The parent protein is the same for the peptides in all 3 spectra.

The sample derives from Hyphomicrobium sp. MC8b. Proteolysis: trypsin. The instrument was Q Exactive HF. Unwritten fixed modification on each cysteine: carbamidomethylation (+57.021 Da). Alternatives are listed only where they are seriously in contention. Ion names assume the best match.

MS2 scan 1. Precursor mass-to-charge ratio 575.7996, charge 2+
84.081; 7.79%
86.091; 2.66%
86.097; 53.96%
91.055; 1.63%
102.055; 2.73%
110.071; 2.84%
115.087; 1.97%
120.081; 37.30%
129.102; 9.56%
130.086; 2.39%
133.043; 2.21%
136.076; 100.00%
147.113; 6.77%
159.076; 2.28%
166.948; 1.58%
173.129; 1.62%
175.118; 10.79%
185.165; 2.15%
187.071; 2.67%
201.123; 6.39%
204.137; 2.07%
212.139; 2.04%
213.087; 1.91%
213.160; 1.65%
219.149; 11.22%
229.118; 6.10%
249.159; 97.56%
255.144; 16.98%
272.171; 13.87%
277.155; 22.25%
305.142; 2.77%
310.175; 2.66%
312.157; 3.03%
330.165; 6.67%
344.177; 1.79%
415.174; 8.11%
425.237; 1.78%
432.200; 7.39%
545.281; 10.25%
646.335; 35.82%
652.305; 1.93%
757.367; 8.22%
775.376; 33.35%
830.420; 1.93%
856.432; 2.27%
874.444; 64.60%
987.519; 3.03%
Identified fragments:
86.097: imm L/I
102.055: imm E
133.043: imm C(cam)
136.076: imm Y
175.118: y1
185.165: int(IV-CO)
201.123: int(VE-CO)
213.160: int(IV)
229.118: int(VE)
249.159: a2
255.144: y2-NH3
272.171: y2
277.155: b2
312.157: int(VET-H2O)
330.165: int(VET)
344.177: int(ETL)
415.174: y3-NH3
432.200: y3
545.281: y4
646.335: y5
757.367: y6-H2O
775.376: y6
856.432: y7-H2O
874.444: y7
987.519: y8
Best candidate: YIVETLCPR, 99%

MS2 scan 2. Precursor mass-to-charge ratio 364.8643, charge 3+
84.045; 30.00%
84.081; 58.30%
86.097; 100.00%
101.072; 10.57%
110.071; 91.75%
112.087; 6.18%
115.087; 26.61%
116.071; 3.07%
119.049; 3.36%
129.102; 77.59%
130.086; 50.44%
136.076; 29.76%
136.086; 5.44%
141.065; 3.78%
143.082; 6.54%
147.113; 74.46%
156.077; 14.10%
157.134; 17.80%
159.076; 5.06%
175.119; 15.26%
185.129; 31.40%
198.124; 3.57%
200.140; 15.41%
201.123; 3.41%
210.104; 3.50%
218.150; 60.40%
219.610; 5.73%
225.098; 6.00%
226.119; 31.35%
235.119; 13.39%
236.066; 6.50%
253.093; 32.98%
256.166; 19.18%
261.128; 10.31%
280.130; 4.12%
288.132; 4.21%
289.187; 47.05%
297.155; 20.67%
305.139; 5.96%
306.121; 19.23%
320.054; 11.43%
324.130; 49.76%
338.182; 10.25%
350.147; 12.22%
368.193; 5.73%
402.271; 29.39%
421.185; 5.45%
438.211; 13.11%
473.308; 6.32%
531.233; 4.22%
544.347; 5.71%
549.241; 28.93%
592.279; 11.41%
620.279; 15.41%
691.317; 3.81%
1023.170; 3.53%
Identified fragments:
84.045: imm Q-NH3
84.081: imm K-NH3
86.097: imm L/I
101.072: imm Q
110.071: imm H
115.087: int(AA-CO)
129.102: y1-H2O
130.086: y1-NH3
143.082: int(AA)
147.113: y1
157.134: int(AL-CO)
159.076: a2
185.129: int(AL)
198.124: int(PQ-CO)
200.140: y2-H2O
201.123: y2-NH3
218.150: y2
225.098: int(DH-CO)
226.119: int(PQ)
235.119: int(HP)
253.093: int(DH)
256.166: int(AAL)
289.187: y3
297.155: int(PQA)
306.121: b3-H2O
324.130: b3
350.147: int(DHP)
368.193: int(PQAA)
402.271: y4
421.185: b4
473.308: y5
531.233: b5-H2O
544.347: y6
549.241: b5
592.279: a6
620.279: b6
691.317: b7
Best candidate: ADHPQAALAAK, 99%

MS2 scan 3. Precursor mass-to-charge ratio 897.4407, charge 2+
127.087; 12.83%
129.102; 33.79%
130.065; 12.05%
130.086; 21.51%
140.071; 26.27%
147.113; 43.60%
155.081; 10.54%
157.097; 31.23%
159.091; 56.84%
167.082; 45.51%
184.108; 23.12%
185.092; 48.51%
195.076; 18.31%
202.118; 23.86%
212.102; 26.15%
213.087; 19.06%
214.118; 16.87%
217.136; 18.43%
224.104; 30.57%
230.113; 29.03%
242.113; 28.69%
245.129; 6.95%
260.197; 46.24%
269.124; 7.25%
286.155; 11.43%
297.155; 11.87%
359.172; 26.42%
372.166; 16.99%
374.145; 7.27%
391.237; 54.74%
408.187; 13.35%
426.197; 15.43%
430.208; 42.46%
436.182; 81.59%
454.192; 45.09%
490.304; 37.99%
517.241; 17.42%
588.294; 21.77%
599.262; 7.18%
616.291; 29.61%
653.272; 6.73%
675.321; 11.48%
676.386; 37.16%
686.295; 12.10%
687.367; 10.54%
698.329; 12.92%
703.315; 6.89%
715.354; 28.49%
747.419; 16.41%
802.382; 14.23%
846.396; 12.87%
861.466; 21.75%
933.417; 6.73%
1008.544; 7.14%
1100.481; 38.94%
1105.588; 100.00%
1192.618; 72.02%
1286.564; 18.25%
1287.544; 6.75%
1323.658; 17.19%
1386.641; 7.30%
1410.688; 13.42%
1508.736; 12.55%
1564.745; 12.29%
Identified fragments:
127.087: int(GP-CO)
129.102: y1-H2O
130.086: y1-NH3
147.113: y1
155.081: int(GP)
157.097: int(PS-CO)
159.091: imm W
167.082: int(PS-H2O)
185.092: int(PS)
202.118: a2
212.102: b2-H2O
213.087: b2-NH3
217.136: int(PF-CO)
224.104: int(GPS-H2O)
230.113: b2
242.113: int(GPS)
245.129: int(PF)
260.197: y2
269.124: b3-H2O
286.155: int(WV)
359.172: int(PFN)
372.166: int(NAW)
391.237: y3
430.208: int(PFNA)
454.192: b5-NH3
490.304: y4
588.294: y10-NH3²⁺
616.291: int(PFNAW)
676.386: y5
715.354: int(PFNAWV)
747.419: y6
861.466: y7
933.417: b9
1100.481: b11-H2O
1105.588: y9
1192.618: y10
1286.564: b12-H2O
1287.544: b12-NH3
1323.658: y11
1410.688: y12
Best candidate: QTGPSMSPFNAWVMLK, 99%

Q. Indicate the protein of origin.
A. O-succinylhomoserine sulfhydrylase (metZ, A0A1I7MTH9, Hyphomicrobium facile).

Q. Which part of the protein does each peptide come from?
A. YIVETLCPR (124-132), QTGPSMSPFNAWVMLK (246-261), ADHPQAALAAK (299-309).

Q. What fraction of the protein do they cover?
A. Residue count: 36 covered of 403 total (9%).